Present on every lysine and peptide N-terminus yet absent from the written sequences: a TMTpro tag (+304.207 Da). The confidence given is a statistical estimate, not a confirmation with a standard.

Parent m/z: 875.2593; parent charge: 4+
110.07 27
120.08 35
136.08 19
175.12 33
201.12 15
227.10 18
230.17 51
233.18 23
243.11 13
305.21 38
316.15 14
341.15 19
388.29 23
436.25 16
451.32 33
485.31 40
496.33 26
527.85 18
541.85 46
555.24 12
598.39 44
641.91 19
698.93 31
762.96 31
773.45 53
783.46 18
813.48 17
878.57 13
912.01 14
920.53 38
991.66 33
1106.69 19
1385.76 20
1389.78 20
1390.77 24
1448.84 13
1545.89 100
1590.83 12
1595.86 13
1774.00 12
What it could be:
#1 MKTILSNQTVDIPENVDITLKGR 0.99
Calculated mass: 3497.0109 Da | Precursor mass error: -0.8 ppm | Matched intensity: 68% | Bond coverage: 16 of 22 | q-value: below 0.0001 | Protein: Large ribosomal subunit protein uL6 (RPL9, P32969) | Protein positions: 1-23 | Taxon: Homo sapiens | Precursor neutral mass: 3497.008 Da
Marked peaks: 1545.89 = y11, 773.45 = y11(2+), 541.85 = b4(2+), 598.39 = b5(2+), 485.31 = b3(2+), 920.53 = b11(2+), 305.21 = intact tag, 175.12 = y1, 991.66 = y6, 698.93 = b7(2+), 762.96 = b8(2+), 496.33 = y6(2+), 1106.69 = y7, 341.15 = internal PEN, 641.91 = b6(2+), 227.10 = internal PE, 813.48 = b9(2+), 436.25 = b1, 201.12 = internal LS, 912.01 = b11-17(2+), 316.15 = internal TVD, 878.57 = y5, 1448.84 = y10, 243.11 = internal NQ, 1774.00 = y13, 555.24 = internal PENVD

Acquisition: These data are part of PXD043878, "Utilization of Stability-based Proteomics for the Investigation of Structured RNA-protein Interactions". The material is from Homo sapiens. Conditions of this sample: strain: LNCaP; material: nuclear lysate. The peptides come from proteins digested with trypsin. Spectra from Orbitrap Exploris 480, fragmentation method HCD.